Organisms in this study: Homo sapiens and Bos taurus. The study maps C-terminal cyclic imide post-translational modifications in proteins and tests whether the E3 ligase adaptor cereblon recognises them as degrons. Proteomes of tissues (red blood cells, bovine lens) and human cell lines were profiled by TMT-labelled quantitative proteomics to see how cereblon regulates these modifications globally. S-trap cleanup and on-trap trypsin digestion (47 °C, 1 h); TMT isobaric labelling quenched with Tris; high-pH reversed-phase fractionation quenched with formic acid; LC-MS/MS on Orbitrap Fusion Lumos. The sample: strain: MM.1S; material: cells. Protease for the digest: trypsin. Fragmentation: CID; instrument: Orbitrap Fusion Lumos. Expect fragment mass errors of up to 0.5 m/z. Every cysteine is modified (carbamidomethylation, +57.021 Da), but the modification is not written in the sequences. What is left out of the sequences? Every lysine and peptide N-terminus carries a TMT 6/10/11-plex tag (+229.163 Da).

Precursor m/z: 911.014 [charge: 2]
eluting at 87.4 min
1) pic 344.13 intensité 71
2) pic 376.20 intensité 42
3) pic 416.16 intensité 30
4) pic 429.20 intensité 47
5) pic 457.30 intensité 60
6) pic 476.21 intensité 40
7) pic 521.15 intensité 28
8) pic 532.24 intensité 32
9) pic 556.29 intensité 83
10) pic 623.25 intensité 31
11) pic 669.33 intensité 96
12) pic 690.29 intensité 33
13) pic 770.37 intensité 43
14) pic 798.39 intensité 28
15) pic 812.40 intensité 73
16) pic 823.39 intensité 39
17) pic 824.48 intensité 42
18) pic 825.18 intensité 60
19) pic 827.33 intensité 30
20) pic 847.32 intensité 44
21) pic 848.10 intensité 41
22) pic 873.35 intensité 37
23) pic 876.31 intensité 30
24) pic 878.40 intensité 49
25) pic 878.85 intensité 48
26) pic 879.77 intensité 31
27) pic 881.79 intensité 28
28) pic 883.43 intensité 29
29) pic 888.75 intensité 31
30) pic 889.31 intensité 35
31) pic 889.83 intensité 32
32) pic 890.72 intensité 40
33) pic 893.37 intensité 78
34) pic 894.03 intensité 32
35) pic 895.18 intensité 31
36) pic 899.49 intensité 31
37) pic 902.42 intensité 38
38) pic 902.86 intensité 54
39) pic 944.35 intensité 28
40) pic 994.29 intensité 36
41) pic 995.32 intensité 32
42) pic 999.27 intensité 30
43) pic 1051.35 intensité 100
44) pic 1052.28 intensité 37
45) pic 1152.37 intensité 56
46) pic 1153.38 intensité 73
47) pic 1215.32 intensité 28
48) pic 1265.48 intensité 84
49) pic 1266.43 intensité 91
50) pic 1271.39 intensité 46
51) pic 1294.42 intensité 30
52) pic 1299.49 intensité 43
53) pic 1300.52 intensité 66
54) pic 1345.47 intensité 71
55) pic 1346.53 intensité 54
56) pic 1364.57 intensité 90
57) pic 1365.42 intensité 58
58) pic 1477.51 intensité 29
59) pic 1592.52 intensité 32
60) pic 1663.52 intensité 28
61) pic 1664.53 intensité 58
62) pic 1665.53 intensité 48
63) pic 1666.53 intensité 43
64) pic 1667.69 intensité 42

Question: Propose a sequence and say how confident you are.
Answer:
1) NIVLTGGNSLFPGFR - 99%

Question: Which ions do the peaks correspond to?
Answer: 476.21 (y4), 623.25 (y5), 823.39 (y7), 994.29 (y9), 1051.35 (y10), 1152.37 (y11), 1265.48 (y12), 1364.57 (y13), 1477.51 (y14), 344.13 (b1), 457.30 (b2), 556.29 (b3), 669.33 (b4), 770.37 (b5), 827.33 (b6), 1345.47 (b11), 429.20 (a2), 1052.28 (y10 isotope), 1346.53 (b11 isotope), 1365.42 (y13 isotope)

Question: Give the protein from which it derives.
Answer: Actin-related protein 6 (ACTR6, Q9GZN1, Homo sapiens), residues 316 to 330; it is shared, with other genes numbering 1.

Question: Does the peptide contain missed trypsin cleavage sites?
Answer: Zero.

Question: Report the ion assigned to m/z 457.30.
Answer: Ion: b2. m/z: 457.30. Corresponds to the first 2 residues (NI), charge 1+.